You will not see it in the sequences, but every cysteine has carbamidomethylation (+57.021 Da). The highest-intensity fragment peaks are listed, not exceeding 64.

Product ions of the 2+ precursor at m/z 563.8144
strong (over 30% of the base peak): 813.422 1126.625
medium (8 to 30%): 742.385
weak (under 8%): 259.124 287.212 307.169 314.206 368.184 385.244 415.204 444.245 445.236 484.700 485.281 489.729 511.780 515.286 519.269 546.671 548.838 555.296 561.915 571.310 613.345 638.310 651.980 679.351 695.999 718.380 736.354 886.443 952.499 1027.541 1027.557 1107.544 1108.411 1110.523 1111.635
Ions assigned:
1126.625  p
813.422  y8
742.385  y7
1027.557  y9
555.296  p-17^2
571.310  b5
385.244  b3
314.206  b2
613.345  y6
952.499  b9
307.169  y6^2
What it could be: {"VK[+86.0368]AEGPGLNR": "90%"}
Modifications: hydroxyisobutyrylation on K2
Formula: C48H83N15O16
Backbone bonds with an ion: 6 of 9
From protein: Filamin-A (Flna, Q8BTM8)
Position in protein: 875-884
Protein's organism: Mus musculus
Residues whose order the peaks leave open: P6-N9

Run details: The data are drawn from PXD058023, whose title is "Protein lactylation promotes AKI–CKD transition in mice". The material is from Mus musculus. Sample conditions: material: kidney. The sample was digested using trypsin. Instrument used: timsTOF Pro. These are deconvoluted peaks, so an ion of higher charge, the precursor included, can appear at its 1+ m/z.